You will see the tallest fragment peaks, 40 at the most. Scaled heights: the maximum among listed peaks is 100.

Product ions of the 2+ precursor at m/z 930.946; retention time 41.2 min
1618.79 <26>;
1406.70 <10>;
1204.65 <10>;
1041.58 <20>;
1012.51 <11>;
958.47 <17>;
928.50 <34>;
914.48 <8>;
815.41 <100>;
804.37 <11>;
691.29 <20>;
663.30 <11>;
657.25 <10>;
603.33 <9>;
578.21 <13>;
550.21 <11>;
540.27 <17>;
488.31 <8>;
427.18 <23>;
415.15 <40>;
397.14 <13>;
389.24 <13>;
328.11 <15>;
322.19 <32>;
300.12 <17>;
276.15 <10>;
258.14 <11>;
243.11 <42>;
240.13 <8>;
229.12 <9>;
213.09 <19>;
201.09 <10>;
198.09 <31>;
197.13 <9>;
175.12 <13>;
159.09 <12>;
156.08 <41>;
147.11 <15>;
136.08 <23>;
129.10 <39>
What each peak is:
147.11	y_1
276.15	y_2
389.24	y_3
488.31	y_4
603.33	y_5
815.41	y_7
928.50	y_8
1041.58	y_9
1204.65	y_10
1406.70	y_12
1618.79	y_14
243.11	b_2
657.25	b_6
129.10	y_1-H2O
258.14	y_2-H2O
213.09	internal PD
300.12	internal PDS
328.11	internal PDD
415.15	internal PDSD
427.18	internal PDDV
540.27	internal PDDVI
578.21	internal PDSDY
691.29	internal PDSDYL
136.08	imm Y
Leading candidate: (+57.02)-ANPDSDYLLPDDVIEK (leaning, 70%)

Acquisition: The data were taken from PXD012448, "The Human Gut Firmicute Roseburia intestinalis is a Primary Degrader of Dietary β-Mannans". The sample under study is from Roseburia intestinalis L1-82. Conditions of this sample: strain: L1-82; genome: PRJNA30005; medium: YCFA with 0.5% glucose; time: mid-exponential phase. The proteins had been digested by trypsin. Instrument: Q Exactive, HCD.